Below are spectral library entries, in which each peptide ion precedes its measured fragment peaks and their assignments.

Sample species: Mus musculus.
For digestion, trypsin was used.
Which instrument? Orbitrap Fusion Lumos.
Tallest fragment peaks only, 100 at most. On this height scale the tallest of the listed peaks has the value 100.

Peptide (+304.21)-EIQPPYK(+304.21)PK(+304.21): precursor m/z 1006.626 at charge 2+
100.472 / 7.39
138.056 / 11.72
156.433 / 8.83
230.172 / 35.67
305.216 / 35.61 intact tag
388.290 / 33.10
406.265 / 23.87 a1
434.259 / 86.34 b1
451.323 / 14.25 y1
519.353 / 18.96 a2
524.581 / 8.15
547.345 / 48.79 b2
548.373 / 100.00 y2
620.908 / 9.52 y5^2
647.410 / 22.47 a3
669.425 / 18.65 y6^2
669.928 / 19.77 y6^2 13C
675.402 / 93.28 b3
693.426 / 11.83 PYK(+304.21) internal
762.487 / 14.48
790.483 / 44.22 PPYK(+304.21) internal
980.675 / 14.46 y3
1182.731 / 36.03
1241.813 / 22.63
1250.676 / 8.42
1337.833 / 36.60 y6
1338.849 / 62.36
1858.083 / 10.49
Probability: 0.99

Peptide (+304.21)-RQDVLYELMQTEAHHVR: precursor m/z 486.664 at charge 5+
102.056 / 22.40 imm(E)
104.054 / 31.96 imm(M)
110.072 / 33.20 imm(H)
120.081 / 36.52
136.076 / 100.00 imm(Y)
169.135 / 10.55
175.120 / 10.30 y1
230.170 / 9.36
243.852 / 8.49
274.188 / 18.91 y2
274.656 / 16.83 y4^2
280.677 / 10.77
305.217 / 21.14 intact tag
352.707 / 43.82 b3^2
395.551 / 13.26
402.241 / 38.92 b4^2
411.250 / 25.54 y3
425.225 / 17.55 y7^2
436.258 / 16.50
444.791 / 12.81
451.322 / 24.55
458.785 / 47.85 b5^2
463.287 / 35.13
480.250 / 17.49 y8-18^2
480.743 / 28.66 y8-17^2
502.322 / 8.99
526.318 / 10.57
540.315 / 26.78 b6^2
540.809 / 21.03
548.309 / 18.26 y4
590.836 / 18.23
604.836 / 63.23 b7^2
619.341 / 25.29 y5
659.403 / 17.38
660.417 / 25.56
748.391 / 20.39 y6
849.440 / 15.01 y7
1216.020 / 10.55
1425.747 / 10.95
2322.195 / 11.01
Probability: 0.99

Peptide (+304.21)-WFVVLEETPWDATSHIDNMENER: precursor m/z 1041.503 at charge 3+
102.055 / 7.75 imm(E)
110.072 / 27.98 imm(H)
120.082 / 3.29 imm(F)
125.071 / 6.06
158.094 / 2.05 y1-17
159.092 / 7.46 imm(W)
175.120 / 15.25 y1
185.166 / 3.20 VL-28 internal
197.105 / 2.62 SH-28 internal
213.089 / 3.14 ET-18 internal
213.161 / 4.67 VL internal
215.140 / 4.46 LE-28 internal
223.157 / 4.88 HI-28 internal
225.099 / 6.33 SH internal
230.171 / 6.69
231.100 / 2.56 ET internal
241.083 / 3.28 EE-18 internal
243.135 / 12.68 LE internal
247.145 / 3.87 FV internal
248.194 / 2.02
251.153 / 3.31 HI internal
256.146 / 13.73 PW-28 internal
259.094 / 6.19 EE internal
270.110 / 2.59
284.141 / 9.61 PW internal
302.115 / 2.33 WD internal
304.164 / 2.11 y2
305.216 / 7.99 intact tag
305.688 / 2.48
308.138 / 2.30 TSH-18 internal
326.148 / 3.15 TSH internal
338.186 / 2.28 SHI internal
342.131 / 3.92
342.204 / 2.37 VLE internal
346.213 / 2.21 FVV internal
369.225 / 5.98
369.721 / 3.23
372.179 / 3.95 LEE internal
391.178 / 3.86
397.186 / 2.46 ATSH internal
399.168 / 25.95 PWD internal
418.206 / 10.47 y3
418.755 / 8.06
463.304 / 11.93 a1
470.207 / 6.07 PWDA internal
472.755 / 2.47
475.302 / 3.93
491.297 / 29.17 b1
491.382 / 2.29
500.217 / 3.39 TPWD internal
529.272 / 4.97
530.283 / 2.35
547.250 / 5.52 y4
553.243 / 3.88
571.252 / 2.58 PWDAT internal
579.253 / 6.38 y9^2
610.367 / 7.90 a2
637.364 / 3.02
638.365 / 59.33 b2
678.287 / 7.44 y5
695.374 / 2.07
709.439 / 9.98 a3
710.460 / 2.13
736.431 / 3.09
737.433 / 100.00 b3
738.595 / 2.07
740.309 / 1.97
767.352 / 3.18
775.301 / 6.82 y6-17
777.332 / 2.28
792.333 / 51.95 y6
795.344 / 4.33
807.463 / 2.16
808.509 / 6.00 a4
835.507 / 5.65
836.503 / 95.61 b4
837.315 / 2.25
890.349 / 3.94
907.359 / 40.31 y7
907.885 / 3.96 y15^2
949.590 / 27.00 b5
1020.444 / 30.59 y8
1021.466 / 14.00
1022.514 / 6.27
1078.627 / 16.54 b6
1157.506 / 16.25 y9
1207.676 / 11.15 b7
1244.535 / 19.62 y10
1290.725 / 3.13
1308.724 / 5.94 b8
1345.585 / 11.36 y11
1398.617 / 2.37 y12-18
1399.600 / 2.58 y12-17
1416.626 / 15.33 y12
1514.636 / 2.43 y13-17
1531.640 / 8.72 y13
1532.671 / 6.04
1717.746 / 2.89 y14
1718.718 / 2.49
1814.780 / 5.35 y15
Probability: 0.99

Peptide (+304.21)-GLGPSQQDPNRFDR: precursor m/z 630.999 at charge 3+
101.071 / 14.27 imm(Q)
112.087 / 14.47 imm(R-17)
115.087 / 3.78
116.072 / 8.30
120.070 / 4.82
155.083 / 5.80 GP internal
158.093 / 8.59 y1-17
173.150 / 4.57
175.120 / 99.70 y1
185.093 / 5.18 PS internal
207.120 / 5.21
208.118 / 5.66
212.104 / 5.20 PN internal
230.171 / 22.49
242.114 / 4.73 GPS internal
290.148 / 5.34 y2
291.205 / 3.81
292.209 / 8.23
293.208 / 5.55
295.142 / 4.16 PSQ-18 internal
297.162 / 3.99 y4^2
305.214 / 12.68 intact tag
313.152 / 4.47 PSQ internal
346.172 / 3.60
351.178 / 5.27
362.238 / 13.87 b1
368.208 / 4.34 PNR internal
394.201 / 11.22 y6-17^2
394.698 / 6.35
402.711 / 100.00 y6^2
434.260 / 7.74
437.216 / 9.20 y3
447.327 / 5.79 a2
451.321 / 12.39
475.322 / 18.93 b2
505.295 / 4.14
522.362 / 6.22
532.345 / 47.52 b3
533.360 / 11.03
556.239 / 8.52 PSQQD internal
558.313 / 7.14
576.338 / 12.06
596.242 / 3.69
613.245 / 11.97
613.369 / 6.02
614.266 / 5.17
622.873 / 13.07
647.326 / 7.79
648.314 / 21.23
671.818 / 3.73 y11-17^2
672.330 / 3.90
686.426 / 4.96
690.337 / 15.48 y5-17
691.330 / 7.17
708.841 / 3.95 y12^2
709.338 / 9.24
716.431 / 8.99 b5
727.367 / 3.90
739.399 / 8.20
740.401 / 9.19
744.380 / 19.84
762.395 / 15.74
769.376 / 5.44
770.367 / 9.12
786.402 / 25.96 y6-18
787.391 / 67.97 y6-17
794.407 / 3.77
801.430 / 4.09 b12^2
804.411 / 28.22 y6
810.424 / 4.49
811.426 / 6.45
823.412 / 3.62
829.447 / 5.75
858.402 / 4.69
859.429 / 11.70
865.421 / 4.76
865.921 / 8.57
867.945 / 4.49
868.438 / 24.66
868.934 / 37.17
902.415 / 8.88 y7-17
926.434 / 4.33
931.449 / 5.18
932.461 / 15.98
957.553 / 3.82
1030.485 / 5.63 y8-17
1087.571 / 13.58 b8
1089.613 / 5.55
1100.620 / 13.18
1104.626 / 4.96
1105.626 / 35.11
1106.634 / 41.65
1142.499 / 3.69
1245.571 / 4.15 y10-17
1342.639 / 3.86
1343.612 / 4.48
1400.638 / 6.18
1561.750 / 6.64
1562.784 / 4.25
1563.724 / 3.66
Probability: 0.99

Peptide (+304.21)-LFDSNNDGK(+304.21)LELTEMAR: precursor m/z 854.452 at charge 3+
102.055 / 12.34 imm(E)
110.072 / 26.85
158.093 / 16.85 y1-17
166.671 / 11.66
173.151 / 21.73
175.119 / 56.85 y1
230.171 / 100.00
233.181 / 15.70
248.196 / 12.06
305.216 / 53.50 intact tag
323.226 / 14.76
377.199 / 39.86 y3
388.290 / 16.46
390.306 / 20.24 a1
418.300 / 72.87 b1
420.247 / 23.05
451.323 / 36.81
551.286 / 28.19
565.384 / 16.15
607.291 / 21.46 y5
680.400 / 82.36 b3
696.388 / 27.22
720.374 / 58.11 y6
726.418 / 88.19 y10^2
765.413 / 19.80
767.419 / 19.03 b4
783.420 / 35.47
800.936 / 14.29
840.958 / 59.33 y12^2
849.424 / 32.28 y7
882.458 / 47.76
913.452 / 14.61
921.982 / 16.41
941.982 / 40.04
962.506 / 46.93 y8
1073.519 / 16.47
1111.533 / 28.96
1203.595 / 24.31
1204.121 / 60.75
1205.103 / 25.47
1290.690 / 16.62
1295.703 / 25.35
1296.730 / 57.40
1297.714 / 52.09
1411.746 / 17.54
1451.811 / 15.88 y10
1508.765 / 18.70
1524.803 / 28.72
1525.789 / 46.18
1526.788 / 48.39
1527.765 / 20.53
1552.811 / 14.92
1663.809 / 17.13
Probability: 0.90